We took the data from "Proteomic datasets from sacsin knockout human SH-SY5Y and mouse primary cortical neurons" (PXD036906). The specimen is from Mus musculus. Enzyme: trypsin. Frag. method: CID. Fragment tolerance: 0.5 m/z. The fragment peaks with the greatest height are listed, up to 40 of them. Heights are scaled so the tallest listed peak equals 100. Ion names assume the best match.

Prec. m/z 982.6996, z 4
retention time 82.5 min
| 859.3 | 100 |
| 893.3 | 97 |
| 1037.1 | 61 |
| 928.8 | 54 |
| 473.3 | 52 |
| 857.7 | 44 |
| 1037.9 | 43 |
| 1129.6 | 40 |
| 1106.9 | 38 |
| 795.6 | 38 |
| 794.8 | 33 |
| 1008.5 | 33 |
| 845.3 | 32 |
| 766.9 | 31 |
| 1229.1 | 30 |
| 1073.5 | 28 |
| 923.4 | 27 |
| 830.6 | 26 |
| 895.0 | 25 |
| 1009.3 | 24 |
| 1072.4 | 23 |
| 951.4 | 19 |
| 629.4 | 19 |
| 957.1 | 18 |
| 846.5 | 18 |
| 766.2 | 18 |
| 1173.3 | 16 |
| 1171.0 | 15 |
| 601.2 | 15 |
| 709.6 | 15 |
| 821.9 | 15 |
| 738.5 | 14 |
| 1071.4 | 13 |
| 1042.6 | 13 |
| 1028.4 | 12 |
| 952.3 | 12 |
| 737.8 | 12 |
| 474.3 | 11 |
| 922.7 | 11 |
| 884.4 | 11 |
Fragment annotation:
1037.1,y23²⁺
1106.9,b21²⁺
794.8,y15²⁺
1008.5,y22²⁺
923.4,y19²⁺
830.6,y16²⁺
1072.4,y24²⁺
951.4,y20²⁺
629.4,y3
957.1,b16²⁺
709.6,y12²⁺ or y24-H2O³⁺
1071.4,b20²⁺
1042.6,b19²⁺
737.8,y13²⁺
Putative IDs:
1. [TMT6plex]-DFGYGVEEEEEEAAAGGGGGAGAGGGC[Carbamidomethyl]GPGGADSSK[TMT6plex]PR (probable)
Precursor mass error: +1.0 ppm
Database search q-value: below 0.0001
Protein: Ras-related GTP-binding protein C (Rragc, Q99K70)
Protein's organism: Mus musculus
Observed mass: 3926.769 Da